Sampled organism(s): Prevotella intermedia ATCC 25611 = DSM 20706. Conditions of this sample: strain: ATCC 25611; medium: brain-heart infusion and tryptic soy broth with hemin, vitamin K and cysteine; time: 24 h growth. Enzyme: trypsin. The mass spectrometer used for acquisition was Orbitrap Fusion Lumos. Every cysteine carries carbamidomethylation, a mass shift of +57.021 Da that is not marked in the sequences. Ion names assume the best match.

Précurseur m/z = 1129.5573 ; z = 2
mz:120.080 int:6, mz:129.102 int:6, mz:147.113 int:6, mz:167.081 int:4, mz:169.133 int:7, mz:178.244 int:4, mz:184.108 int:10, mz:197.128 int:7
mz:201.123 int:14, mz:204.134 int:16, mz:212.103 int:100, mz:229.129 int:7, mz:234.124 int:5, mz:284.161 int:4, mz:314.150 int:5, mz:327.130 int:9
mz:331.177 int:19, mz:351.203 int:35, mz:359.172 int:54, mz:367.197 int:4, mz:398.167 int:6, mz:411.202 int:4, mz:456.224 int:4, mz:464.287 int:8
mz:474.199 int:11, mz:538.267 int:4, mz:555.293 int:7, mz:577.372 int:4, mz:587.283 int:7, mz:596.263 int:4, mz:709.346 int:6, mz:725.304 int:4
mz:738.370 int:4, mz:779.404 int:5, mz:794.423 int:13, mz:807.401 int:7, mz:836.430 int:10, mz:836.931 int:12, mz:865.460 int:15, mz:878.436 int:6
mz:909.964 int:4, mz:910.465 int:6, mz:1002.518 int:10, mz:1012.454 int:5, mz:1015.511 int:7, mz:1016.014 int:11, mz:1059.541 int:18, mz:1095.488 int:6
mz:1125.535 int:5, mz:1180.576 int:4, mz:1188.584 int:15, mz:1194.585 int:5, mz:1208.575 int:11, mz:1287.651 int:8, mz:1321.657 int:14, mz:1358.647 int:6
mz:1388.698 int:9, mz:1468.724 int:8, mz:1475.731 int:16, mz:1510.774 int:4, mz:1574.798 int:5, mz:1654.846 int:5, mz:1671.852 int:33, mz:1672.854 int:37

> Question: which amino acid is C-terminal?
K (lysine).

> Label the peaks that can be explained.
147.113 → y1
204.134 → y2
351.203 → y3
464.287 → y4
577.372 → y5
794.423 → y7
865.460 → y8
1002.518 → y9
1059.541 → y10
1188.584 → y11
1287.651 → y12
1388.698 → y13
1475.731 → y14
738.370 → y14(2+)
1574.798 → y15
1671.852 → y16
836.430 → y16(2+)
909.964 → y17(2+)
1015.511 → y19(2+)
587.283 → b5
129.102 → y1-H2O
201.123 → a2
284.161 → internal-PVS
359.172 → internal-PNF
456.224 → internal-PNFP
555.293 → internal-PNFPV
120.080 → immonium F
836.931 → y16(2+) iso1
910.465 → y17(2+) iso1
1016.014 → y19(2+) iso1
1672.854 → y16 iso1

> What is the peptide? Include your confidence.
DIPNFPVSTVEGHAGCLIFGK 90%

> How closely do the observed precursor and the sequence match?
-8.9 ppm, based on a calculated m/z of 1129.5673.

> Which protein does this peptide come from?
Purine nucleoside phosphorylase (CTI16_02890, A0A246EUJ0), residues 47 to 67; it is shared, with other genes numbering 8.

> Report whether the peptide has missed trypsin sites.
No site was missed.